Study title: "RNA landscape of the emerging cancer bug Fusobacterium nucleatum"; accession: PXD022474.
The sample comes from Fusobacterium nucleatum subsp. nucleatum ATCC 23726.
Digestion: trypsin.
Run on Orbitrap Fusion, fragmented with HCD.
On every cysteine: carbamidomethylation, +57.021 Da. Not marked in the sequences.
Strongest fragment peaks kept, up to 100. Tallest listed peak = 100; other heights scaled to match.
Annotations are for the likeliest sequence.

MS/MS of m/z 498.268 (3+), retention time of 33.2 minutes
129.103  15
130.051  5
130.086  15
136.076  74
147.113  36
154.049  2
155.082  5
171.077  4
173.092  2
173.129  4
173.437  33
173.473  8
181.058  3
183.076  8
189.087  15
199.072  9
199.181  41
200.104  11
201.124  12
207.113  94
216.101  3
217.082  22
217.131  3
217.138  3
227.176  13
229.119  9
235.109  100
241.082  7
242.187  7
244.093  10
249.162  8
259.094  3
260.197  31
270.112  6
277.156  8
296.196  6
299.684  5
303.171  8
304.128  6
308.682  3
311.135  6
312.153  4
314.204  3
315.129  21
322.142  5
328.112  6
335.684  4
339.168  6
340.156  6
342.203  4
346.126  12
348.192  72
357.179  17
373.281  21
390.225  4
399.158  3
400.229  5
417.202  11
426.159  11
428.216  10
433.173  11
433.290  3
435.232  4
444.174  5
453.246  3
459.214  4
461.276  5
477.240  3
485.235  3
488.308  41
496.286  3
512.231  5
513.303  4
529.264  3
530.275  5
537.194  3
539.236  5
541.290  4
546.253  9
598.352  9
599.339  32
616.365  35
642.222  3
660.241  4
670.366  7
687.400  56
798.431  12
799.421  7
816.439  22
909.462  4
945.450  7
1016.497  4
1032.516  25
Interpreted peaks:
147.113: y1 +K
260.197: y2 +L
373.281: y3 +L
488.308: y4 +D
616.365: y5 +Q
308.682: y5²⁺
687.400: y6 +A
816.439: y7 +E
1032.516: y9 +SE
235.109: b2 +AY
348.192: b3 +L
461.276: b4 +I
129.103: y1-H2O
130.086: y1-NH3
242.187: y2-H2O
598.352: y5-H2O
599.339: y5-NH3
299.684: y5-H2O²⁺
798.431: y7-H2O
799.421: y7-NH3
207.113: a2
173.129: int. IS-CO
189.087: int. SE-CO
199.072: int. SE-H2O
199.181: int. LI-CO
200.104: int. AQ
201.124: int. IS
217.082: int. SE
227.176: int. LI
229.119: int. DL
241.082: int. EE-H2O
244.093: int. QD
249.162: int. YL-CO
259.094: int. EE
277.156: int. YL
315.129: int. AQD
328.112: int. SEE-H2O
342.203: int. DLL
346.126: int. SEE
357.179: int. QDL
428.216: int. AQDL
444.174: int. EAQD
136.076: immonium Y
Peptide call: AYLISEEAQDLLK (confidence 99%)
Elemental formula: C67H109N15O23; Calculated mass: 1491.7821 Da; Intensity explained: 78%; Backbone bonds with an ion: 10 of 12; Organism: Fusobacterium nucleatum; Observed mass: 1491.782 Da